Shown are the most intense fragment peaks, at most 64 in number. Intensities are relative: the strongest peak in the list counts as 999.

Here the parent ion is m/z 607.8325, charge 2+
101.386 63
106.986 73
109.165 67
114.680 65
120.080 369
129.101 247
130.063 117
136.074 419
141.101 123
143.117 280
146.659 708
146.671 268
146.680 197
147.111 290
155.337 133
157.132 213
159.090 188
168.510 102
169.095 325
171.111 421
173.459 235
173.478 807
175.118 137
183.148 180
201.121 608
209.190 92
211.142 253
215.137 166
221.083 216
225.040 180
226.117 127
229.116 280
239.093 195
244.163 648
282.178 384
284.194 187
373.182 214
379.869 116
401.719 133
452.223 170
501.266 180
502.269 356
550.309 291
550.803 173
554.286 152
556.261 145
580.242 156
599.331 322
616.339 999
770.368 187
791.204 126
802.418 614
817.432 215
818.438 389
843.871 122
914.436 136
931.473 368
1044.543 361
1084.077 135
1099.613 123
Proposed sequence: VAIEWPGAFPK
Match probability: 0.99
Mass error: +0.7 ppm | Matched intensity: 33% | Backbone bonds with an ion: 6 of 10 | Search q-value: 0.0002 | From protein: Engulfment and cell motility 1 isoform X2 (ROHU_021038, A0A498N309) | Protein positions: 10-20 | Measured neutral mass: 1213.650 Da | Order not shown by the fragments: V1-A2, P6-F9
Peak assignments: imm F (120.080), y(1)-H2O+ (129.101), a(2)+ (143.117), y(1)+ (147.111), imm W (159.090), b(2)+ (171.111), internal PGA (226.117), y(2)+ (244.163), b(3)+ (284.194), internal PGAF (373.182), y(6)+ (616.339), y(7)+ (802.418), y(8)-NH3+ (914.436), y(9)+ (1044.543)

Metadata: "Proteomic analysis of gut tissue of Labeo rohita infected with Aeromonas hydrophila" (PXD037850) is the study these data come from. Derived from Labeo rohita. Sample conditions: material: intestine tissue; treatment: vehicle (PBS injection); time: 48 hours post infection. The protease here was trypsin. The mass spectrometer used was Orbitrap Fusion, with HCD as the fragmentation method.